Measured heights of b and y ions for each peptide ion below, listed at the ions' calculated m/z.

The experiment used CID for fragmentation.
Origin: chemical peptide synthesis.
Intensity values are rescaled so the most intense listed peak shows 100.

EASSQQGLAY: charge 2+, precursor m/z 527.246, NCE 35
182.081 ... 34 <y1>
201.087 ... 5 <b2>
253.118 ... 1 <y2>
288.119 ... 1 <b3>
366.202 ... 1 <y3>
423.224 ... 2 <y4>
551.282 ... 1 <y5>
631.268 ... 1 <b6>
679.341 ... 1 <y6>
688.290 ... 1 <b7>
766.373 ... 1 <y7>
801.374 ... 1 <b8>
853.405 ... 4 <y8>
872.411 ... 100 <b9>
924.442 ... 1 <y9>

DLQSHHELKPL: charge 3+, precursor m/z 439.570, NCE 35
132.102 ... 1 <y1>
179.128 ... 1 <y3^2+>
229.118 ... 54 <b2>
229.155 ... 54 <y2>
300.192 ... 1 <y5^2+>
357.177 ... 8 <b3>
357.250 ... 8 <y3>
359.667 ... 6 <b6^2+>
368.721 ... 11 <y6^2+>
424.188 ... 6 <b7^2+>
437.251 ... 1 <y7^2+>
444.209 ... 1 <b4>
470.334 ... 10 <y4>
544.778 ... 100 <b9^2+>
544.796 ... 100 <y9^2+>
581.268 ... 4 <b5>
593.304 ... 7 <b10^2+>
599.376 ... 7 <y5>
601.338 ... 5 <y10^2+>
718.327 ... 2 <b6>
736.435 ... 10 <y6>
847.369 ... 1 <b7>
873.494 ... 1 <y7>
960.453 ... 2 <b8>
960.526 ... 2 <y8>
1088.548 ... 1 <b9>
1088.585 ... 1 <y9>

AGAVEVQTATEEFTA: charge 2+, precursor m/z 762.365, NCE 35
299.171 ... 8 <b4>
338.171 ... 12 <y3>
428.214 ... 26 <b5>
467.214 ... 23 <y4>
527.282 ... 43 <b6>
596.256 ... 30 <y5>
655.341 ... 79 <b7>
697.304 ... 100 <y6>
756.389 ... 1 <b8>
768.341 ... 1 <y7>
827.426 ... 92 <b9>
869.389 ... 68 <y8>
928.473 ... 38 <b10>
997.447 ... 61 <y9>
1057.516 ... 46 <b11>
1096.516 ... 34 <y10>
1186.559 ... 52 <b12>
1225.558 ... 18 <y11>
1324.627 ... 3 <y12>
1333.627 ... 63 <b13>
1434.675 ... 1 <b14>

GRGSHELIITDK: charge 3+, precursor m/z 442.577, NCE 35
131.574 ... 1 <y2^2+>
136.079 ... 1 <b3^2+>
147.113 ... 5 <y1>
179.595 ... 1 <b4^2+>
182.097 ... 1 <y3^2+>
214.130 ... 1 <b2>
238.639 ... 1 <y4^2+>
248.125 ... 21 <b5^2+>
262.140 ... 5 <y2>
271.151 ... 1 <b3>
295.181 ... 3 <y5^2+>
312.646 ... 68 <b6^2+>
351.723 ... 3 <y6^2+>
358.183 ... 2 <b4>
363.187 ... 17 <y3>
369.188 ... 100 <b7^2+>
425.730 ... 47 <b8^2+>
476.271 ... 37 <y4>
482.272 ... 15 <b9^2+>
484.774 ... 1 <y8^2+>
495.242 ... 28 <b5>
528.290 ... 1 <y9^2+>
532.796 ... 6 <b10^2+>
556.801 ... 5 <y10^2+>
589.356 ... 40 <y5>
590.309 ... 37 <b11^2+>
624.285 ... 10 <b6>
634.852 ... 1 <y11^2+>
702.440 ... 31 <y6>
737.369 ... 7 <b7>
831.482 ... 9 <y7>
850.453 ... 5 <b8>
963.537 ... 1 <b9>
968.541 ... 1 <y8>

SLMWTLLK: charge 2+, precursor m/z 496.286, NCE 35
147.113 ... 1 <y1>
201.123 ... 28 <b2>
260.197 ... 6 <y2>
332.164 ... 7 <b3>
373.281 ... 3 <y3>
396.228 ... 24 <y6^2+>
452.770 ... 3 <y7^2+>
474.329 ... 18 <y4>
518.243 ... 3 <b4>
619.291 ... 2 <b5>
660.408 ... 33 <y5>
732.375 ... 6 <b6>
791.448 ... 100 <y6>
845.459 ... 6 <b7>
904.532 ... 1 <y7>

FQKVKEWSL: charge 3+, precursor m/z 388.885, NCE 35
132.102 ... 10 <y1>
219.134 ... 2 <y2>
252.152 ... 1 <b4^2+>
276.134 ... 9 <b2>
316.200 ... 1 <b5^2+>
331.679 ... 1 <y5^2+>
380.721 ... 2 <b6^2+>
381.213 ... 1 <y6^2+>
404.229 ... 1 <b3>
405.213 ... 1 <y3>
445.261 ... 4 <y7^2+>
473.761 ... 5 <b7^2+>
503.298 ... 7 <b4>
509.290 ... 14 <y8^2+>
517.277 ... 100 <b8^2+>
534.256 ... 1 <y4>
631.393 ... 1 <b5>
662.351 ... 1 <y5>
760.435 ... 1 <b6>
761.419 ... 1 <y6>
889.514 ... 1 <y7>
946.515 ... 1 <b7>

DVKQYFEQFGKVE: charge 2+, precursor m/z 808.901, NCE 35
247.129 ... 7 <y2>
343.198 ... 6 <b3>
354.190 ... 1 <y6^2+>
375.224 ... 11 <y3>
391.198 ... 1 <b6^2+>
432.245 ... 37 <y4>
471.256 ... 25 <b4>
492.245 ... 1 <y8^2+>
519.748 ... 3 <b8^2+>
579.314 ... 40 <y5>
593.282 ... 2 <b9^2+>
634.320 ... 22 <b5>
637.806 ... 3 <y10^2+>
685.841 ... 26 <b11^2+>
701.854 ... 58 <y11^2+>
707.372 ... 22 <y6>
751.388 ... 100 <y12^2+>
781.388 ... 30 <b6>
836.415 ... 43 <y7>
910.430 ... 23 <b7>
983.483 ... 57 <y8>
1038.489 ... 26 <b8>
1146.547 ... 69 <y9>
1185.557 ... 33 <b9>
1242.579 ... 26 <b10>
1274.605 ... 48 <y10>
1370.674 ... 19 <b11>
1402.700 ... 5 <y11>
1469.742 ... 1 <b12>

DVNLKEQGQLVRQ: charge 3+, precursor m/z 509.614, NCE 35
147.076 ... 2 <y1>
152.092 ... 1 <y2^2+>
215.103 ... 9 <b2>
258.169 ... 1 <y4^2+>
303.178 ... 5 <y2>
322.198 ... 1 <y5^2+>
329.146 ... 4 <b3>
350.187 ... 1 <b6^2+>
350.709 ... 2 <y6^2+>
402.246 ... 17 <y3>
414.217 ... 4 <b7^2+>
442.230 ... 6 <b4>
479.259 ... 2 <y8^2+>
515.330 ... 12 <y4>
543.307 ... 13 <y9^2+>
563.299 ... 10 <b10^2+>
570.325 ... 1 <b5>
599.849 ... 6 <y10^2+>
612.833 ... 3 <b11^2+>
643.389 ... 2 <y5>
656.870 ... 100 <y11^2+>
690.883 ... 69 <b12^2+>
699.367 ... 2 <b6>
700.410 ... 2 <y6>
706.404 ... 1 <y12^2+>
827.426 ... 2 <b7>
828.469 ... 1 <y7>
884.447 ... 2 <b8>
957.511 ... 1 <y8>
1012.506 ... 1 <b9>
1125.590 ... 1 <b10>

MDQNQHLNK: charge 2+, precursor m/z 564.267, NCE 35
247.075 ... 18 <b2>
261.156 ... 62 <y2>
374.240 ... 29 <y3>
375.133 ... 18 <b3>
377.650 ... 8 <b6^2+>
434.193 ... 19 <b7^2+>
441.233 ... 83 <y7^2+>
489.176 ... 5 <b4>
491.214 ... 50 <b8^2+>
511.299 ... 69 <y4>
617.235 ... 45 <b5>
639.357 ... 23 <y5>
753.400 ... 48 <y6>
754.294 ... 73 <b6>
867.378 ... 100 <b7>
881.459 ... 27 <y7>
981.421 ... 36 <b8>
996.486 ... 13 <y8>

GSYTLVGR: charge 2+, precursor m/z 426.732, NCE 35
145.061 ... 5 <b2>
175.119 ... 12 <y1>
232.140 ... 48 <y2>
273.174 ... 2 <y5^2+>
308.124 ... 12 <b3>
331.209 ... 94 <y3>
354.706 ... 75 <y6^2+>
398.222 ... 54 <y7^2+>
409.172 ... 100 <b4>
444.293 ... 68 <y4>
522.256 ... 50 <b5>
545.341 ... 97 <y5>
621.324 ... 28 <b6>
678.346 ... 5 <b7>
708.404 ... 25 <y6>
795.436 ... 1 <y7>

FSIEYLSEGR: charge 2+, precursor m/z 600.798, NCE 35
175.119 ... 1 <y1>
232.140 ... 14 <y2>
235.108 ... 13 <b2>
281.153 ... 1 <y5^2+>
348.192 ... 4 <b3>
361.183 ... 24 <y3>
362.685 ... 3 <y6^2+>
427.206 ... 1 <y7^2+>
448.215 ... 95 <y4>
477.234 ... 29 <b4>
527.264 ... 3 <y9^2+>
561.299 ... 69 <y5>
640.298 ... 14 <b5>
724.362 ... 100 <y6>
753.382 ... 25 <b6>
840.414 ... 6 <b7>
853.405 ... 78 <y7>
966.489 ... 40 <y8>
969.456 ... 6 <b8>
1026.478 ... 2 <b9>
1053.521 ... 8 <y9>

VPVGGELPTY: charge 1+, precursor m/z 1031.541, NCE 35
296.197 ... 1 <b3>
353.218 ... 2 <b4>
380.182 ... 13 <y3>
410.240 ... 4 <b5>
493.266 ... 9 <y4>
539.282 ... 18 <b6>
622.308 ... 1 <y5>
652.366 ... 100 <b7>
679.330 ... 1 <y6>
736.351 ... 6 <y7>
749.419 ... 4 <b8>
835.420 ... 2 <y8>
850.467 ... 20 <b9>
932.472 ... 9 <y9>

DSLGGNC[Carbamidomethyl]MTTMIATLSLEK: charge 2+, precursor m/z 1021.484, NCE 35
316.150 ... 1 <b3>
373.172 ... 3 <b4>
389.239 ... 9 <y3>
430.193 ... 2 <b5>
476.271 ... 49 <y4>
503.286 ... 6 <y9^2+>
544.236 ... 7 <b6>
589.356 ... 25 <y5>
604.334 ... 4 <y11^2+>
690.403 ... 54 <y6>
704.267 ... 14 <b7>
749.869 ... 6 <y13^2+>
761.440 ... 100 <y7>
806.891 ... 9 <y14^2+>
835.307 ... 16 <b8>
835.402 ... 16 <y15^2+>
863.912 ... 43 <y16^2+>
874.524 ... 61 <y8>
920.454 ... 79 <y17^2+>
936.355 ... 18 <b9>
1005.565 ... 42 <y9>
1037.403 ... 12 <b10>
1106.613 ... 52 <y10>
1168.443 ... 11 <b11>
1207.660 ... 71 <y11>
1281.527 ... 32 <b12>
1338.701 ... 42 <y12>
1352.564 ... 22 <b13>
1453.612 ... 14 <b14>
1498.731 ... 40 <y13>
1566.696 ... 19 <b15>
1612.774 ... 12 <y14>
1653.728 ... 7 <b16>
1669.796 ... 15 <y15>
1726.817 ... 8 <y16>
1766.812 ... 1 <b17>
1839.901 ... 1 <y17>
1895.855 ... 9 <b18>

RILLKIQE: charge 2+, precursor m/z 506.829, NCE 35
148.060 ... 1 <y1>
259.153 ... 33 <y4^2+>
270.192 ... 3 <b2>
276.119 ... 18 <y2>
312.731 ... 1 <b5^2+>
369.273 ... 13 <b6^2+>
372.237 ... 3 <y6^2+>
383.277 ... 13 <b3>
389.203 ... 12 <y3>
433.303 ... 18 <b7^2+>
496.361 ... 65 <b4>
517.298 ... 9 <y4>
624.456 ... 77 <b5>
630.382 ... 5 <y5>
737.540 ... 100 <b6>
743.466 ... 3 <y6>
856.550 ... 6 <y7>
865.598 ... 3 <b7>